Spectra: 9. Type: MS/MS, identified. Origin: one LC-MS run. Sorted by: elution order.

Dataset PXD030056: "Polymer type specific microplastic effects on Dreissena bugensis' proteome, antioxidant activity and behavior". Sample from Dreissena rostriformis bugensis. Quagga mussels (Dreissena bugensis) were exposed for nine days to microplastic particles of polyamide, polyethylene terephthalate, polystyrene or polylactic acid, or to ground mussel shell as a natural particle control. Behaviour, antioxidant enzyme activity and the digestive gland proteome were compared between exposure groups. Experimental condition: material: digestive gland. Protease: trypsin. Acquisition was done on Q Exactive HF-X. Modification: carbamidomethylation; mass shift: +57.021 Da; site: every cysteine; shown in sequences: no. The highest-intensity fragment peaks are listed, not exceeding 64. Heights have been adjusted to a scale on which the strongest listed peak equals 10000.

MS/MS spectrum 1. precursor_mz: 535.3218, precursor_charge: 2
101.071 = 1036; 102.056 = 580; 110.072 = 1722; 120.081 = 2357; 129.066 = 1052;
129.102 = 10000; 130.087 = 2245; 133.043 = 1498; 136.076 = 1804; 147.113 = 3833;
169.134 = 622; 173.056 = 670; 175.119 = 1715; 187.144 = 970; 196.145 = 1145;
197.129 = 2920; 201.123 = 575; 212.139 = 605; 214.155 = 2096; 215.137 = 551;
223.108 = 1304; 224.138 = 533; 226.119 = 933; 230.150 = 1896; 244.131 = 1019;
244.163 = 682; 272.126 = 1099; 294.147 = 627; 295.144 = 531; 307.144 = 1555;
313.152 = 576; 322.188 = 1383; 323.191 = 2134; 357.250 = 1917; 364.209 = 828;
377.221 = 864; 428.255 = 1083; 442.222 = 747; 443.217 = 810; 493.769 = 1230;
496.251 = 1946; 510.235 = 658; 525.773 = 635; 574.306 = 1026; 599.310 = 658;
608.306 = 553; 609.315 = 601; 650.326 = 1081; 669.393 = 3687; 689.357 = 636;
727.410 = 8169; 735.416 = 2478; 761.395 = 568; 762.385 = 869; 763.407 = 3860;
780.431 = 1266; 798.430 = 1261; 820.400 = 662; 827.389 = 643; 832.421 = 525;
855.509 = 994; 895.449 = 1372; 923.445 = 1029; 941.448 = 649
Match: ITKPQDLVR
Assignment confidence: fairly high
Calculated monoisotopic mass: 1068.6291 Da
Protein: Signal recognition particle subunit SRP68 (DPMN_025743, A0A9D4RC41)
Neutral mass: 1068.629 Da
Ion assignments: 101.071 is Q immonium; 175.119 is y1; 187.144 is a2; 197.129 is b2-H2O; 215.137 is b2; 364.209 is y6 2+; 428.255 is y7 2+; 727.410 is y6; 855.509 is y7

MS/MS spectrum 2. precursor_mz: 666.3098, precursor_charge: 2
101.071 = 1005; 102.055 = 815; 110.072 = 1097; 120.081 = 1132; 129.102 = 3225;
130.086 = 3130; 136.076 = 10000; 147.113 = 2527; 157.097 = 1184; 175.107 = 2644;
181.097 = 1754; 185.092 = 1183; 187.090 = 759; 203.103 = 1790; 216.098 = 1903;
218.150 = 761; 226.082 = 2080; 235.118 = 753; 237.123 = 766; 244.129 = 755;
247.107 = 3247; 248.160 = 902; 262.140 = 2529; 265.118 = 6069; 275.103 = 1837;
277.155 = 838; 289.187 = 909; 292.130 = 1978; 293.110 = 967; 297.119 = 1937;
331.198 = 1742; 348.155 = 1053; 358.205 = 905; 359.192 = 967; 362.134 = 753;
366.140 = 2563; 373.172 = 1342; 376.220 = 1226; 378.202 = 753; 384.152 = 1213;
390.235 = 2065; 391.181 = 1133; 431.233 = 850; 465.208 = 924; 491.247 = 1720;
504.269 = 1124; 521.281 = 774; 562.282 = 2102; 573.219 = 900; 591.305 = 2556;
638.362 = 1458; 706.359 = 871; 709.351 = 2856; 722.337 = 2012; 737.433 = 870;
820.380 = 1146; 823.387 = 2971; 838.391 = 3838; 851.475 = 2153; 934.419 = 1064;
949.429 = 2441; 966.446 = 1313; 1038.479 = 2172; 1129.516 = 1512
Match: TTYQEFADQTK
Assignment confidence: high
Calculated monoisotopic mass: 1330.6041 Da
Protein: Uncharacterized protein (DPMN_064099, A0A9D4CC58)
Neutral mass: 1330.605 Da
Ion assignments: 101.071 is Q immonium; 102.055 is E immonium; 120.081 is F immonium; 129.102 is y1-H2O; 130.086 is y1-NH3; 136.076 is Y immonium; 147.113 is y1; 175.107 is a2; 185.092 is b2-H2O; 203.103 is b2; 248.160 is y2; 348.155 is b3-H2O; 358.205 is y3-H2O; 359.192 is y3-NH3; 376.220 is y3; 491.247 is y4; 562.282 is y5; 709.351 is y6; 820.380 is y7-H2O; 838.391 is y7; 949.429 is y8-NH3; 966.446 is y8; 1129.516 is y9

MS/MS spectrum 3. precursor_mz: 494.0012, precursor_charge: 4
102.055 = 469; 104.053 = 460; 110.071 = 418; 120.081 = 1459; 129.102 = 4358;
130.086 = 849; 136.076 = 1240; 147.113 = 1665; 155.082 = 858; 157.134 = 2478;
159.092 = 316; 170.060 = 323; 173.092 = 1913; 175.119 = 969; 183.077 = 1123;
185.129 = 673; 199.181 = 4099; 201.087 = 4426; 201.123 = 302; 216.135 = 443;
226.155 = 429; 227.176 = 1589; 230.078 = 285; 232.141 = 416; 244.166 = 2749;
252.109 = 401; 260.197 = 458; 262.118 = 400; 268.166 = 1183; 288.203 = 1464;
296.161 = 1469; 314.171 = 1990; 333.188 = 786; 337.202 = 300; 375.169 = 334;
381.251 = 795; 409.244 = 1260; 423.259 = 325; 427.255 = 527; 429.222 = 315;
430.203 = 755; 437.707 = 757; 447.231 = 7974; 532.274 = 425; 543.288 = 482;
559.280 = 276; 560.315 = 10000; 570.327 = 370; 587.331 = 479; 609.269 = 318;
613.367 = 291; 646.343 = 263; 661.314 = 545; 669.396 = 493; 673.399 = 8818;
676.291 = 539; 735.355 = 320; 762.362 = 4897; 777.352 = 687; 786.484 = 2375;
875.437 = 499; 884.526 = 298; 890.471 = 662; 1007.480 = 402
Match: ALNDSKEDSESKVFYLK
Assignment confidence: fairly high
Calculated monoisotopic mass: 1971.9789 Da
Protein: 14-3-3 domain-containing protein (DPMN_086258, A0A9D3YH81)
Neutral mass: 1971.976 Da
Ion assignments: 102.055 is E immonium; 120.081 is F immonium; 129.102 is y1-H2O; 130.086 is y1-NH3; 136.076 is Y immonium; 147.113 is y1; 157.134 is a2; 185.129 is b2; 260.197 is y2; 423.259 is y3; 570.327 is y4; 669.396 is y5; 884.526 is y7

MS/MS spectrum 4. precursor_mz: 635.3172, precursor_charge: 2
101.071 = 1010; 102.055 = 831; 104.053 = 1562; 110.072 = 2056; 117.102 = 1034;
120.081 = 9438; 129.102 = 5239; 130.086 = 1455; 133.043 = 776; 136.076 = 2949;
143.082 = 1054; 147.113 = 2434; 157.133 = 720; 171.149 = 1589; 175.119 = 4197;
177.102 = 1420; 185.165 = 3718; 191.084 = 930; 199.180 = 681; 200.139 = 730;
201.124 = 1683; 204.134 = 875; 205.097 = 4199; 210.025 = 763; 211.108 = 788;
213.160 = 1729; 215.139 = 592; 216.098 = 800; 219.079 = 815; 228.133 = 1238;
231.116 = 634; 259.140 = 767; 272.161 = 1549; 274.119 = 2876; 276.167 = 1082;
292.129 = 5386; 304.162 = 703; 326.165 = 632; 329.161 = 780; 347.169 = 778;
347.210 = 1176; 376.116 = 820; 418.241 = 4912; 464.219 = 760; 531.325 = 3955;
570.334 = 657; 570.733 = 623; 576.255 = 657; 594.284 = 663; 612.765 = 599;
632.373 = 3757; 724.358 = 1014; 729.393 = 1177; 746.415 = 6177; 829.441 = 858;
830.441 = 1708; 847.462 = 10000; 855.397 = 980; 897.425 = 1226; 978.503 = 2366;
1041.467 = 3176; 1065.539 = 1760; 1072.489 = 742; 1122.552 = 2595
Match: FGAM(+15.99)TNTLAATR
Assignment confidence: high
Calculated monoisotopic mass: 1268.6183 Da
Protein: Tudor domain-containing protein 1 (DPMN_081102, A0A9D3Y866)
Neutral mass: 1268.620 Da
Ion assignments: 104.053 is M immonium; 120.081 is F immonium; 143.082 is int(AA); 175.119 is y1; 177.102 is a2; 191.084 is int(AM(+15.99)-CO); 205.097 is b2; 215.139 is int(TL); 216.098 is int(TN); 219.079 is int(AM(+15.99)); 259.140 is y2-NH3; 276.167 is y2; 418.241 is y4; 531.325 is y5; 632.373 is y6; 729.393 is y7-NH3; 746.415 is y7; 830.441 is y8-NH3; 847.462 is y8; 1065.539 is y10; 1122.552 is y11

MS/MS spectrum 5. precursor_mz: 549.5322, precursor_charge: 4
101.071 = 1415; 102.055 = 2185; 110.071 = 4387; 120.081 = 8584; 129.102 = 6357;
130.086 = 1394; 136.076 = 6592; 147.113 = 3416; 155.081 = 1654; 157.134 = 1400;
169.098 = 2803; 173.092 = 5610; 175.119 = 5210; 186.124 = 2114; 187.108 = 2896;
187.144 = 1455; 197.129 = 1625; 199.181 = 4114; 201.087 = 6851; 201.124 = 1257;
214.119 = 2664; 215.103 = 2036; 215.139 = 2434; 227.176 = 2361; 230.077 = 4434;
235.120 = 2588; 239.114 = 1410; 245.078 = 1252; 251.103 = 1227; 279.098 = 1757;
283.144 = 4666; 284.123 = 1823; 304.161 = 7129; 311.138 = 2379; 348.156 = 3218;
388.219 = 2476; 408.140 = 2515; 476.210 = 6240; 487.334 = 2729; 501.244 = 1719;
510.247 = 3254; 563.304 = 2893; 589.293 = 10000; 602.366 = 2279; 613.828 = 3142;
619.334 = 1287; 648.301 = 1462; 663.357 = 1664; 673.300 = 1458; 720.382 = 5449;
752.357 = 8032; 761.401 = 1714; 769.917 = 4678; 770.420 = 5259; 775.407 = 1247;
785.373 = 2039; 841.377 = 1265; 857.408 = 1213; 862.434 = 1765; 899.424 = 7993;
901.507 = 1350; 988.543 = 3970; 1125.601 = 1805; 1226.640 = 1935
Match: VDNDNVVNVTHSEAVDALKR
Assignment confidence: high
Calculated monoisotopic mass: 2194.0978 Da
Protein: PDZ domain-containing protein (DPMN_134996, A0A9D4G331)
Neutral mass: 2194.100 Da
Ion assignments: 102.055 is E immonium; 110.071 is H immonium; 175.119 is y1; 187.108 is a2; 215.103 is b2; 311.138 is b3-H2O; 487.334 is y4; 563.304 is y10 2+; 602.366 is y5; 613.828 is y11 2+; 663.357 is y12 2+; 720.382 is y13 2+; 761.401 is y14-NH3 2+; 769.917 is y14 2+; 770.420 is y14 2+ 13C; 901.507 is y8; 988.543 is y9; 1125.601 is y10; 1226.640 is y11

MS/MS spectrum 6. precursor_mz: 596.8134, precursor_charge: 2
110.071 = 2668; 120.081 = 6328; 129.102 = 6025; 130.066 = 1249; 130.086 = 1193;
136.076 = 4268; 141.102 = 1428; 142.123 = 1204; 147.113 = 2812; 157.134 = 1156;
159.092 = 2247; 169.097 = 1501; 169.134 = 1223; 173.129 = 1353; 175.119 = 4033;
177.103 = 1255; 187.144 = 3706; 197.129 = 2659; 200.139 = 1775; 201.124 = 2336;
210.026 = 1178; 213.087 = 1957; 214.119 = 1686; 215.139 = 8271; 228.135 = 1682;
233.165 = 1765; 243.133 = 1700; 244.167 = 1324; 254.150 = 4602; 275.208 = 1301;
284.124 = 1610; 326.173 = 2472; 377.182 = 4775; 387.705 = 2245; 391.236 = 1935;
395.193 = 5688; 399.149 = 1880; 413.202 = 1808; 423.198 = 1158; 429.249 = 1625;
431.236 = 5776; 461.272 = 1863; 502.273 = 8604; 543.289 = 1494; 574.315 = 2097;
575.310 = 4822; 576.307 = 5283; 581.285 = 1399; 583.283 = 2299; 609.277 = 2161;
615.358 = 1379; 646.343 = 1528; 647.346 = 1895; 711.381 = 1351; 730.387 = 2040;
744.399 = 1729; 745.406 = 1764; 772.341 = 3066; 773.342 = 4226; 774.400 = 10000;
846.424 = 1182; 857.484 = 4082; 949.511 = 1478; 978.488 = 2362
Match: LTGFPTDSGLGK
Assignment confidence: fairly high
Calculated monoisotopic mass: 1191.6136 Da
Protein: UBC core domain-containing protein (DPMN_176480, A0A9D4IJ86)
Neutral mass: 1191.612 Da
Ion assignments: 120.081 is F immonium; 129.102 is y1-H2O; 130.086 is y1-NH3; 147.113 is y1; 187.144 is a2; 197.129 is b2-H2O; 215.139 is b2; 228.135 is int(GLG); 244.167 is a3; 254.150 is b3-H2O; 387.705 is y8 2+; 461.272 is y5; 774.400 is y8; 978.488 is y10

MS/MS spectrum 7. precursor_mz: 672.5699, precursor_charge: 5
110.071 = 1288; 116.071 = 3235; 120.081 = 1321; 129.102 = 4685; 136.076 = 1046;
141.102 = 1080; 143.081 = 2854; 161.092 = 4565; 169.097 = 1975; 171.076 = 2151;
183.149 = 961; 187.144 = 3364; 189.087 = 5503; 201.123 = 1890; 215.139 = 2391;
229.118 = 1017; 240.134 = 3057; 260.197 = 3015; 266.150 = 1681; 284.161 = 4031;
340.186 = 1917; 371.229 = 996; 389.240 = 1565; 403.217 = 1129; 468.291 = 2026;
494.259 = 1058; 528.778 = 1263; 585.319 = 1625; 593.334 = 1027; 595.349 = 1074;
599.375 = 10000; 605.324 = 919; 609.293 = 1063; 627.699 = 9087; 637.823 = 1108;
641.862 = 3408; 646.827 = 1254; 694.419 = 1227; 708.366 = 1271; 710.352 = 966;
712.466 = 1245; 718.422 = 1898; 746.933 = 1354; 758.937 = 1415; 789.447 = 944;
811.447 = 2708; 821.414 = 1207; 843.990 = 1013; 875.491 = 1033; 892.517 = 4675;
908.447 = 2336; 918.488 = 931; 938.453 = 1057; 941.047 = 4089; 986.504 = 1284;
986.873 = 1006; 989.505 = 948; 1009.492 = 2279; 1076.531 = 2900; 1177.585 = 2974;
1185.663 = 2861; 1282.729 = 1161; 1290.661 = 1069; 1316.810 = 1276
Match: STLTSDGVLHVEAPAPPAVEAPKEHLIPIEKL
Assignment confidence: fairly high
Calculated monoisotopic mass: 3357.8184 Da
Protein: SHSP domain-containing protein (DPMN_089062, A0A9D4KV85)
Neutral mass: 3357.813 Da
Ion assignments: 110.071 is H immonium; 141.102 is int(AP-CO); 161.092 is a2; 169.097 is int(AP); 171.076 is b2-H2O; 187.144 is int(TL-CO); 189.087 is b2; 201.123 is int(VE-CO); 215.139 is int(TL); 229.118 is int(VE); 240.134 is int(APA); 260.197 is y2; 266.150 is int(PAP); 284.161 is b3-H2O; 340.186 is int(PIE); 371.229 is y3-H2O; 389.240 is y3; 403.217 is b4; 494.259 is int(PPAVE); 595.349 is y16 3+; 599.375 is y5; 627.699 is y17 3+; 646.827 is b13-H2O 2+; 694.419 is y12 2+; 712.466 is y6; 718.422 is int(PKEHLI); 758.937 is y13 2+; 843.990 is y15 2+; 892.517 is y16 2+; 941.047 is y17 2+; 986.504 is b20 2+

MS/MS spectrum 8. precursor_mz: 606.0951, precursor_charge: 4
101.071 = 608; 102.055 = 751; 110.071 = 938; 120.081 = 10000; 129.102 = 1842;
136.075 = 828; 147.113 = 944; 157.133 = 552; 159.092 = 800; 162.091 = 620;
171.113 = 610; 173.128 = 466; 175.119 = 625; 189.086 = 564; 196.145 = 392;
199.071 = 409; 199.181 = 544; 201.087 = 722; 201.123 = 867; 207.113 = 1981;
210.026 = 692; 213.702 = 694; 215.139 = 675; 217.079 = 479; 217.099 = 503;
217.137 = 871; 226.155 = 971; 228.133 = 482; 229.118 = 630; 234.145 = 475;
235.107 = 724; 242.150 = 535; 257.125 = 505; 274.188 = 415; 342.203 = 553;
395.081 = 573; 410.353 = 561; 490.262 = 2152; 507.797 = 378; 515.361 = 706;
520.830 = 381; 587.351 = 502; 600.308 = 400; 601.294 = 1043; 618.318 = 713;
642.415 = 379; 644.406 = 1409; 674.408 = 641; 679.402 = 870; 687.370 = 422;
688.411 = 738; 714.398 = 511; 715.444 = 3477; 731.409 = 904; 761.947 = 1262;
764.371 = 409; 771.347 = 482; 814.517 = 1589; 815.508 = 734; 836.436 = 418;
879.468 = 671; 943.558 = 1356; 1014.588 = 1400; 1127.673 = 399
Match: LGLPKPALLHSTFFPALQGAQSK
Assignment confidence: fairly high
Calculated monoisotopic mass: 2420.3580 Da
Protein: Tryptophan--tRNA ligase, cytoplasmic (DPMN_097311, A0A9D4R5M3)
Neutral mass: 2420.351 Da
Ion assignments: 101.071 is Q immonium; 110.071 is H immonium; 120.081 is F immonium; 129.102 is y1-H2O; 147.113 is y1; 171.113 is b2; 234.145 is y2; 257.125 is int(QGA); 490.262 is y5; 520.830 is b10 2+; 600.308 is y6-H2O; 601.294 is y6-NH3; 618.318 is y6; 679.402 is b13-H2O 2+; 688.411 is b13 2+; 731.409 is y7; 761.947 is b14 2+; 1127.673 is b11

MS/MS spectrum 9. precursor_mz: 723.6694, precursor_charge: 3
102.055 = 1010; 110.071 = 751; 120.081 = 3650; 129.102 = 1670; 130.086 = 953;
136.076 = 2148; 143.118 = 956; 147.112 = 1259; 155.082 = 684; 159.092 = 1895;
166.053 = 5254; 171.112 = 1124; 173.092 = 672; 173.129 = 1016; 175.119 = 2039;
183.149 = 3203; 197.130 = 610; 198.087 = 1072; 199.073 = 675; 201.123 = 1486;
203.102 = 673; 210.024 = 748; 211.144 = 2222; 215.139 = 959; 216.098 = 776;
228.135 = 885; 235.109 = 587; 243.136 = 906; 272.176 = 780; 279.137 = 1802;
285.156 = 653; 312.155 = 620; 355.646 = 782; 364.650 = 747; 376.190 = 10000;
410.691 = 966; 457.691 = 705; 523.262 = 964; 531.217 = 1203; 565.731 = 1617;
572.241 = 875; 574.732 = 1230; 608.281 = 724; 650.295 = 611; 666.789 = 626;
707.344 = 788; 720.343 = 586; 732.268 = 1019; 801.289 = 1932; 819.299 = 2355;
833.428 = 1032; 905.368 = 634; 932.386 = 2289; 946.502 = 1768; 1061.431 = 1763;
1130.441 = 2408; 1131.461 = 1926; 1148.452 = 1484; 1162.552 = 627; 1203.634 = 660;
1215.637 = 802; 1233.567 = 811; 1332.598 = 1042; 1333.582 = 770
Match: RGNDECSIESIAVQSFPIM(+15.99)
Assignment confidence: high
Calculated monoisotopic mass: 2167.9878 Da
Protein: Dipeptidyl peptidase 1 (DPMN_120443, A0A9D4JS42)
Neutral mass: 2167.986 Da
Ion assignments: 102.055 is E immonium; 120.081 is F immonium; 143.118 is int(AV-CO); 166.053 is y1; 171.112 is int(AV); 173.129 is int(SI-CO); 183.149 is int(PI-CO); 198.087 is int(QS-H2O); 201.123 is int(SI); 211.144 is int(PI); 215.139 is y2-CH4SO; 216.098 is int(QS); 228.135 is int(VQ); 235.109 is int(SF); 279.137 is y2; 376.190 is y3; 457.691 is b8-H2O 2+; 523.262 is y4; 531.217 is b9 2+; 565.731 is b10-H2O 2+; 572.241 is b5; 574.732 is b10 2+; 666.789 is b12 2+; 720.343 is y6-H2O; 732.268 is b6; 801.289 is b7-H2O; 819.299 is b7; 932.386 is b8; 1061.431 is b9; 1130.441 is b10-H2O; 1148.452 is b10; 1332.598 is b12